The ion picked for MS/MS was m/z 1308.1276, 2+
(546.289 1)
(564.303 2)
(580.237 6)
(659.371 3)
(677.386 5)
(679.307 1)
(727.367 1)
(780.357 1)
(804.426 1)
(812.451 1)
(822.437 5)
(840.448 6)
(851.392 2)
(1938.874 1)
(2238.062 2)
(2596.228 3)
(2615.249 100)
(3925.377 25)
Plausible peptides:
1. YTLSVLYPDEAGQLDVATVSC(cam)DAK (high, 90%)
Modifications: carbamidomethylation on C21; Error: -2.5 ppm; Matched intensity: 82%; Bonds covered: 8 of 23; Neutral mass: 2614.241 Da
Peak identities: 580.237 -> y5; 679.307 -> y6; 780.357 -> y7; 851.392 -> y8; 1938.874 -> y18; 2238.062 -> y21; 564.303 -> b5; 677.386 -> b6; 840.448 -> b7; 546.289 -> b5-H2O; 659.371 -> b6-H2O; 822.437 -> b7-H2O; 812.451 -> a7; 2615.249 -> p

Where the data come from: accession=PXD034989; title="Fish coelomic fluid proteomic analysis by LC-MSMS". The protein sample was treated with trypsin for digestion. Mass spectrometer: timsTOF Pro.